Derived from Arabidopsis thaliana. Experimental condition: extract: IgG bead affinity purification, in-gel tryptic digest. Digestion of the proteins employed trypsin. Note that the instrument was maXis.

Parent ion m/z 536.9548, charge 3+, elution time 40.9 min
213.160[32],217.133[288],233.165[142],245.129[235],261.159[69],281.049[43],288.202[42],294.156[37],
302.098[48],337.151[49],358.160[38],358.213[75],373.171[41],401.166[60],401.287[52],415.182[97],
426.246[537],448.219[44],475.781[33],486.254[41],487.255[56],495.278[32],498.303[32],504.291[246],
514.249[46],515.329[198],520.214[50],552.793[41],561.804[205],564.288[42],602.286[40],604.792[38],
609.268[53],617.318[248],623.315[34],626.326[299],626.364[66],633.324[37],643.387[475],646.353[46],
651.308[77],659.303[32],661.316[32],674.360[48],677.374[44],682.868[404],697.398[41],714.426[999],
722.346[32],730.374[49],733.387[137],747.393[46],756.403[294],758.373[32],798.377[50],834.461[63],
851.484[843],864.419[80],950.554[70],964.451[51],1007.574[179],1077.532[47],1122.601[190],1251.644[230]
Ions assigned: [(288.202, "y_2+ +IR"), (401.287, "y_3+ +L"), (515.329, "y_4+ +N"), (643.387, "y_5+ +Q"), (714.426, "y_6+ +A"), (851.484, "y_7+ +H"), (426.246, "y_7++"), (950.554, "y_8+ +V"), (475.781, "y_8++"), (1007.574, "y_9+ +G"), (504.291, "y_9++"), (1122.601, "y_10+ +D"), (561.804, "y_10++"), (1251.644, "y_11+ +E"), (626.326, "y_11++"), (682.868, "y_12++ +I"), (756.403, "y_13++ +F"), (245.129, "b_2+ +PF"), (358.213, "b_3+ +I"), (487.255, "b_4+ +E"), (602.286, "b_5+ +D"), (659.303, "b_6+ +G"), (758.373, "b_7+ +V"), (448.219, "b_8++ +H"), (604.792, "b_11++ +AQN"), (498.303, "y_4-NH3+"), (626.364, "y_5-NH3+"), (697.398, "y_6-NH3+"), (834.461, "y_7-NH3+"), (617.318, "y_11-H2O++"), (674.360, "y_12-NH3++"), (747.393, "y_13-H2O++"), (217.133, "a_2+"), (730.374, "a_7+"), (233.165, "FI-CO internal"), (261.159, "FI internal"), (294.156, "GVH internal"), (302.098, "EDG internal"), (358.160, "IED internal"), (401.166, "EDGV internal"), (415.182, "IEDG internal")]
Best match: PFIEDGVHAQNLIR
Est. probability: 0.99
Mods: none
Monoisotopic mass: 1607.8420 Da
Matched intensity: 86%
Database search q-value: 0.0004
Neutral mass: 1607.843 Da
Stretches of unproven order: I13-R14